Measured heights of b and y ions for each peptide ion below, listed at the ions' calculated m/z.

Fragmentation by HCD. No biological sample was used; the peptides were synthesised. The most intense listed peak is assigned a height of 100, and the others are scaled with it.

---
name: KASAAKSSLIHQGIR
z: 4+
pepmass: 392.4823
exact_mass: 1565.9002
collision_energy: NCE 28
peaks:
  175.119: 65.6  # y1
  200.139: 10.4  # b2
  287.171: 4.1  # b3
  288.203: 21.8  # y2
  305.675: 43.9  # y5^2
  337.530: 4.4  # y9^3
  345.224: 38.9  # y3
  358.208: 8.4  # b4
  362.217: 23.1  # y6^2
  365.549: 12.0  # b11^3
  366.206: 4.9  # b8^2
  380.228: 6.9  # y10^3
  403.907: 13.2  # y11^3
  408.235: 6.3  # b12^3
  418.759: 15.2  # y7^2
  422.748: 8.5  # b9^2
  427.586: 7.9  # y12^3
  429.246: 66.2  # b5
  456.597: 49.8  # y13^3
  462.275: 40.5  # y8^2
  473.283: 75.3  # y4
  479.290: 5.3  # b10^2
  480.276: 100.0  # y14^3
  505.791: 90.1  # y9^2
  547.819: 7.7  # b11^2
  569.838: 14.3  # y10^2
  610.342: 42.2  # y5
  723.426: 13.1  # y6

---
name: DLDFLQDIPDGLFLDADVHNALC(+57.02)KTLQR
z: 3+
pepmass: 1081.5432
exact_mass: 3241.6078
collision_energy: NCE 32
peaks:
  175.119: 7.0  # y1
  229.118: 20.6  # b2
  303.178: 4.1  # y2
  344.145: 76.5  # b3
  416.262: 3.7  # y3
  491.214: 38.7  # b4
  517.309: 6.0  # y4
  604.298: 19.4  # b5
  620.833: 2.6  # y10^2
  645.404: 4.1  # y5
  670.367: 4.4  # y11^2
  727.880: 0.9  # y12^2
  732.356: 7.6  # b6
  763.399: 7.1  # y13^2
  805.435: 6.6  # y6
  820.912: 2.7  # y14^2
  847.383: 10.9  # b7
  877.454: 5.4  # y15^2
  918.519: 3.9  # y7
  950.989: 9.5  # y16^2
  960.467: 3.5  # b8
  989.556: 6.0  # y8
  1007.531: 1.4  # y17^2
  1036.041: 24.4  # y18^2
  1057.520: 0.7  # b9
  1093.555: 3.8  # y19^2
  1103.599: 10.0  # y9
  1142.081: 100.0  # y20^2
  1198.623: 14.8  # y21^2
  1240.658: 12.0  # y10
  1256.137: 17.3  # y22^2
  1320.166: 7.7  # y23^2
  1339.726: 9.6  # y11
  1376.708: 5.1  # y24^2
  1450.242: 1.0  # y25^2
  1454.753: 3.7  # y12
  1525.790: 7.2  # y13
  1640.817: 4.9  # y14
  1753.901: 2.0  # y15
  1900.970: 1.5  # y16

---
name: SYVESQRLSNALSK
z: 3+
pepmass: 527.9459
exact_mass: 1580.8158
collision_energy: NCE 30
peaks:
  147.113: 4.0  # y1
  234.145: 9.7  # y2
  251.103: 17.9  # b2
  347.229: 1.5  # y3
  350.171: 1.8  # b3
  418.266: 0.8  # y4
  444.767: 0.7  # y8^2
  508.796: 1.4  # y9^2
  532.309: 0.7  # y5
  552.312: 14.3  # y10^2
  616.833: 42.3  # y11^2
  619.341: 1.2  # y6
  666.367: 100.0  # y12^2
  732.425: 0.4  # y7
  747.899: 4.2  # y13^2
  1103.617: 0.7  # y10

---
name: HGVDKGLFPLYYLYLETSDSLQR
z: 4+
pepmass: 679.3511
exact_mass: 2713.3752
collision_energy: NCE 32
peaks:
  175.119: 11.6  # y1
  195.088: 2.6  # b2
  294.156: 2.8  # b3
  303.178: 12.0  # y2
  403.704: 5.5  # y7^2
  409.183: 3.9  # b4
  416.262: 8.4  # y3
  427.730: 5.8  # b8^2
  476.256: 1.8  # b9^2
  503.294: 41.8  # y4
  532.798: 12.2  # b10^2
  537.278: 9.6  # b5
  594.299: 2.0  # b6
  614.330: 61.0  # b11^2
  618.321: 41.3  # y5
  695.861: 100.0  # b12^2
  705.353: 57.7  # y6
  707.383: 7.1  # b7
  752.403: 81.6  # b13^2
  806.400: 89.0  # y7
  833.935: 29.4  # b14^2
  854.452: 21.4  # b8
  890.477: 4.8  # b15^2
  935.443: 66.5  # y8
  1048.527: 21.4  # y9
  1064.589: 2.5  # b10
  1211.590: 7.0  # y10
  1227.652: 4.4  # b11
  1390.715: 2.9  # b12
  1503.799: 2.8  # b13

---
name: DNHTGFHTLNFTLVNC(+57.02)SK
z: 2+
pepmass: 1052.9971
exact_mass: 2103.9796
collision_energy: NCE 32
peaks:
  147.113: 10.6  # y1
  234.145: 22.7  # y2
  367.136: 35.5  # b3
  394.175: 56.2  # y3
  468.184: 22.2  # b4
  508.218: 100.0  # y4
  512.236: 2.3  # b9^2
  525.205: 14.3  # b5
  569.257: 13.0  # b10^2
  607.287: 46.1  # y5
  642.791: 15.1  # b11^2
  672.274: 25.8  # b6
  693.315: 25.2  # b12^2
  717.364: 3.3  # y12^2
  720.371: 23.8  # y6
  749.857: 14.4  # b13^2
  799.392: 9.6  # b14^2
  809.333: 24.0  # b7
  821.419: 26.0  # y7
  856.413: 5.6  # b15^2
  869.933: 13.7  # y15^2
  910.380: 14.2  # b8
  936.428: 3.4  # b16^2
  938.462: 19.6  # y16^2
  968.487: 17.8  # y8
  995.484: 19.0  # y17^2
  1023.464: 14.3  # b9
  1082.530: 20.5  # y9
  1137.507: 15.3  # b10
  1195.614: 16.7  # y10
  1284.576: 14.9  # b11
  1296.662: 24.5  # y11
  1385.623: 9.0  # b12
  1433.721: 25.6  # y12
  1498.707: 13.7  # b13
  1580.789: 11.0  # y13
  1597.776: 18.7  # b14
  1637.810: 18.5  # y14
  1711.819: 7.0  # b15
  1738.858: 9.6  # y15

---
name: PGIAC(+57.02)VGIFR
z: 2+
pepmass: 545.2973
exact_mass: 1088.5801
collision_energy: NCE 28
peaks:
  155.081: 62.2  # b2
  175.119: 15.3  # y1
  268.166: 49.8  # b3
  322.187: 11.8  # y2
  339.203: 27.2  # b4
  468.260: 7.8  # y8^2
  492.293: 33.3  # y4
  499.233: 7.1  # b5
  591.361: 30.6  # y5
  598.302: 8.8  # b6
  751.392: 55.3  # y6
  768.407: 8.9  # b8
  822.429: 100.0  # y7
  935.513: 24.1  # y8
  992.535: 45.4  # y9

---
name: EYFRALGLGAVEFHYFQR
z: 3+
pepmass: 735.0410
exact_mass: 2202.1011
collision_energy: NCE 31
peaks:
  175.119: 37.0  # y1
  293.113: 4.0  # b2
  303.178: 4.8  # y2
  375.688: 56.3  # y5^2
  449.222: 44.3  # y6^2
  450.246: 39.0  # y3
  504.269: 17.8  # b9^2
  513.743: 20.3  # y7^2
  539.788: 15.7  # b10^2
  563.277: 18.3  # y8^2
  589.322: 4.0  # b11^2
  596.283: 10.3  # b4
  598.796: 10.0  # y9^2
  613.309: 100.0  # y4
  627.307: 16.2  # y10^2
  667.320: 4.7  # b5
  712.359: 10.6  # y12^2
  750.368: 93.9  # y5
  780.404: 13.6  # b6
  795.907: 15.4  # b14^2
  804.420: 3.8  # y14^2
  837.425: 28.2  # b7
  877.438: 11.4  # b15^2
  897.437: 68.8  # y6
  950.509: 18.7  # b8
  950.973: 5.1  # b16^2
  956.005: 4.2  # y16^2
  1007.531: 35.6  # b9
  1026.479: 71.9  # y7
  1078.568: 72.0  # b10
  1125.548: 20.0  # y8
  1177.636: 23.8  # b11
  1253.606: 4.0  # y10
  1306.679: 36.3  # b12
  1453.747: 13.5  # b13

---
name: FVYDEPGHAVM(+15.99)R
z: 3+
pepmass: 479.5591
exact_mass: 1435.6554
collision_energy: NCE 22
peaks:
  175.119: 1.2  # y1
  247.144: 15.1  # b2
  315.163: 0.8  # y5^2
  392.200: 8.7  # y7^2
  410.207: 0.5  # b3
  456.721: 5.8  # y8^2
  492.260: 1.8  # y4
  514.235: 8.2  # y9^2
  595.767: 100.0  # y10^2
  645.301: 10.2  # y11^2
  783.393: 4.4  # y7